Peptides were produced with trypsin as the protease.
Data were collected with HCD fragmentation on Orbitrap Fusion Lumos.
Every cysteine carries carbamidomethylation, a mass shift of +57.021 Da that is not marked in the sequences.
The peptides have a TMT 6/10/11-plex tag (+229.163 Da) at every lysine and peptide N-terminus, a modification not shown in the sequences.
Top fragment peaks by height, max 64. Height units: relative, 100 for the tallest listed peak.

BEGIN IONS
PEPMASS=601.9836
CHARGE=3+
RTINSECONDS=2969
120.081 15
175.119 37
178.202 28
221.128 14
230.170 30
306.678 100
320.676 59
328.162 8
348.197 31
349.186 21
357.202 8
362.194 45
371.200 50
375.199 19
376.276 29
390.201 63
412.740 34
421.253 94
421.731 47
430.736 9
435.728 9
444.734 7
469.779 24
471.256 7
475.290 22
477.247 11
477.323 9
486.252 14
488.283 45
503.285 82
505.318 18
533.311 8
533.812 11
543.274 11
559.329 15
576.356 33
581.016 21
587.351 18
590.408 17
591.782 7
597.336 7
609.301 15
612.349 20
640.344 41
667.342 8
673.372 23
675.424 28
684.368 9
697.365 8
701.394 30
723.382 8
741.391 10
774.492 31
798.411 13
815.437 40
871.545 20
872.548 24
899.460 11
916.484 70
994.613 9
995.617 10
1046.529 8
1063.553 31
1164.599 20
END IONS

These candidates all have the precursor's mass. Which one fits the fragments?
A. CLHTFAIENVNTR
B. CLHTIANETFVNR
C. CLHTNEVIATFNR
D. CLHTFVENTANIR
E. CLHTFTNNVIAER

(E)
For the b and y ions, the match counts are 11 for A, 9 for B, 9 for C, 11 for D and 17 for E.

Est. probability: 99%
Assigned peaks: 175.12 = y1 +R; 375.20 = y3 +AE; 488.28 = y4 +I; 587.35 = y5 +V; 701.39 = y6 +N; 815.44 = y7 +N; 916.48 = y8 +T; 1063.55 = y9 +F; 1164.60 = y10 +T; 390.20 = b1 +C; 503.29 = b2 +L; 640.34 = b3 +H; 320.68 = b3++; 741.39 = b4 +T; 371.20 = b4++; 444.73 = b5++ +F; 609.30 = b8++ +TNN; 471.26 = y4-NH3; 684.37 = y6-NH3; 798.41 = y7-NH3; 899.46 = y8-NH3; 1046.53 = y9-NH3; 723.38 = b4-H2O; 362.19 = b4-H2O++; 435.73 = b5-H2O++; 486.25 = b6-H2O++; 543.27 = b7-H2O++; 475.29 = a2; 612.35 = a3; 328.16 = internal-NNV; 120.08 = immonium F; 230.17 = intact tag